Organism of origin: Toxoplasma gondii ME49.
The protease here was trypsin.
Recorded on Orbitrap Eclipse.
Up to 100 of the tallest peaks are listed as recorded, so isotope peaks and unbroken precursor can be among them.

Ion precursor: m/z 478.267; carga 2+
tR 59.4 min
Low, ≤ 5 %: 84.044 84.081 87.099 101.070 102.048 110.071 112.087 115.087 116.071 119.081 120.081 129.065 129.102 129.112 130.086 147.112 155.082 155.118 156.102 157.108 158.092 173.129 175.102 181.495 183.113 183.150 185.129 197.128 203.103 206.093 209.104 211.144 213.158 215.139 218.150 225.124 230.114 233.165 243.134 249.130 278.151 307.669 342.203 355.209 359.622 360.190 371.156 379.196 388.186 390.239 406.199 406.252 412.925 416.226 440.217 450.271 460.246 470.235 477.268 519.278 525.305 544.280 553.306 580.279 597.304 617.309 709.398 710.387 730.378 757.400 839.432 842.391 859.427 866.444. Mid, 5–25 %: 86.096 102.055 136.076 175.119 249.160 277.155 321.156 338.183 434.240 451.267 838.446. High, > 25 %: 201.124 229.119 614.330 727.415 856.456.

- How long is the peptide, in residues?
  Residues: 7.

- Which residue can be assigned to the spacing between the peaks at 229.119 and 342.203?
  The gap amounts to 113.084; the matching residue is leucine or isoleucine (L/I) at residue mass 113.084.

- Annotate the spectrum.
  175.119 = y1 +R, 338.183 = y2 +Y, 451.267 = y3 +L, 614.330 = y4 +Y, 307.669 = y4(2+), 727.415 = y5 +L, 856.456 = y6 +E, 229.119 = b2 +VE, 342.203 = b3 +L, 157.108 = y1-H2O, 158.092 = y1-NH3, 321.156 = y2-NH3, 434.240 = y3-NH3, 597.304 = y4-NH3, 710.387 = y5-NH3, 838.446 = y6-H2O, 839.432 = y6-NH3, 201.124 = a2, 215.139 = EL-CO internal, 225.124 = EL-H2O internal, 243.134 = EL internal, 249.160 = LY-CO internal, 277.155 = LY internal, 388.186 = ELY-H2O internal, 390.239 = LYL internal, 406.199 = ELY internal, 440.217 = YLY internal, 553.306 = LYLY internal, 84.044 = Imm-E-H2O, 86.096 = Imm-L/I, 102.055 = Imm-E, 112.087 = Imm-R-NH3, 136.076 = Imm-Y, 87.099 = Imm-L/I M+1

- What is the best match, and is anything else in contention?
  VELYLYR
Match probability: 99%

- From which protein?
  Nuclear factor NF7 (TGME49_248810, S8ES02), residues 229 to 235.